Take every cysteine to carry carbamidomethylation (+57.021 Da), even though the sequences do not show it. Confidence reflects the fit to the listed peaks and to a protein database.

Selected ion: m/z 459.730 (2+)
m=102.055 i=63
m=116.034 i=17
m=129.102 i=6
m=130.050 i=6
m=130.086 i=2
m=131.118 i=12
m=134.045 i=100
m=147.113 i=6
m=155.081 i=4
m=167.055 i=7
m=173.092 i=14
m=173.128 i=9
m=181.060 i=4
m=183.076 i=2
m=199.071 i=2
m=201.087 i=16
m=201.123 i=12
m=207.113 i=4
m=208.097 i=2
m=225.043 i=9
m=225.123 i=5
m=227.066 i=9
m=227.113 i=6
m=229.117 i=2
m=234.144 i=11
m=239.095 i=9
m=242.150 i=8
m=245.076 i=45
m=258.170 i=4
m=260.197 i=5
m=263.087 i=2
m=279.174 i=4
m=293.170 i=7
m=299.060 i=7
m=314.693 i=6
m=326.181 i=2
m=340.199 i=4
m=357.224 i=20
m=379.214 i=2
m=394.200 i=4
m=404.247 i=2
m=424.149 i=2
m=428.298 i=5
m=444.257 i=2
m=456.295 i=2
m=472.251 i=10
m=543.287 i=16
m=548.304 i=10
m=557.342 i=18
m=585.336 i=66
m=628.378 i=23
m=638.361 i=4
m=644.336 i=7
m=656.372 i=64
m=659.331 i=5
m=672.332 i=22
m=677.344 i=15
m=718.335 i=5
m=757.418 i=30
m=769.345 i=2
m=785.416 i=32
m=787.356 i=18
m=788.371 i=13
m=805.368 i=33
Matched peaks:
m/z 102.055: imm. E
m/z 116.034: y1-H2O
m/z 134.045: y1
m/z 173.092: int(EA-CO)
m/z 173.128: a2
m/z 183.076: int(EA-H2O)
m/z 201.087: int(EA)
m/z 201.123: b2
m/z 229.117: int(VE)
m/z 245.076: y2-H2O
m/z 263.087: y2
m/z 293.170: b5++
m/z 340.199: b3-NH3
m/z 357.224: b3
m/z 428.298: a4
m/z 456.295: b4
m/z 472.251: int(SRVE)
m/z 557.342: a5
m/z 585.336: b5
m/z 628.378: a6
m/z 638.361: b6-H2O
m/z 656.372: b6
m/z 718.335: y6
m/z 757.418: a7
m/z 785.416: b7
m/z 787.356: y7-H2O
m/z 805.368: y7
Plausible peptides: {"ISRVEAED": 0.99}
Formula: C37H63N11O16 | Monoisotopic mass: 917.4454 Da | Termini: one end was not made by the enzyme

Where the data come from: The sample: organism: Mycobacterium smegmatis; material: cell lysate immunoprecipitate; treatment: anti-FLAG pull-down; time: 12 h growth. Peptides were generated by digestion with trypsin. The peptide ions were fragmented by HCD; the mass spectrometer was orbitrap.